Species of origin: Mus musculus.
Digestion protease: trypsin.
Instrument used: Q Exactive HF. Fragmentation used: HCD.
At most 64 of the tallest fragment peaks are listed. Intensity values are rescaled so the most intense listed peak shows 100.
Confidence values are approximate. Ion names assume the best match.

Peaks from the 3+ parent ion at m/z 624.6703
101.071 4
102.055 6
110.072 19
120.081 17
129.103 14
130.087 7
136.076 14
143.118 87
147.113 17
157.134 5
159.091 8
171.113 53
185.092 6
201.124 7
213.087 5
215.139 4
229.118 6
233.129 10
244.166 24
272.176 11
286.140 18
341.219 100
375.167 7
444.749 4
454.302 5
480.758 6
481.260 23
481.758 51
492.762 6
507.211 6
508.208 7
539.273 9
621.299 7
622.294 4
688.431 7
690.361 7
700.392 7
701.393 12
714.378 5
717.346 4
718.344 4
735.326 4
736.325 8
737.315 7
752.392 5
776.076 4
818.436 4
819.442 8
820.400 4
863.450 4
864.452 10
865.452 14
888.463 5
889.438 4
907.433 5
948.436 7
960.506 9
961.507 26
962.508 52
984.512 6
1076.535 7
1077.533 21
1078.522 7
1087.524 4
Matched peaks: y1 +K at 147.11, y6 at 717.35, y9 +PGL at 984.51, y9^2 at 492.76, y10 +C at 1087.52, b6 at 688.43, b8^2 +PC at 444.75, b16^2 at 863.45, y1-H2O at 129.10, y1-NH3 at 130.09, y2-NH3 at 201.12, imm. E at 102.06, imm. H at 110.07, imm. W at 159.09
Matches: {"HIRLPAPCPGLEPSWAK": "90%"}
PTMs: none; Theoretical neutral mass: 1870.9876 Da; Error: +0.8 ppm; Bonds covered: 5 of 16; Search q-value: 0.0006; Source protein: Voltage-dependent T-type calcium channel subunit alpha (Cacna1g, Q5SUF7); Protein's organism: Mus musculus; Neutral mass: 1870.989 Da; Residues the ladder does not order: H1-A6, P9-L11, E12-A16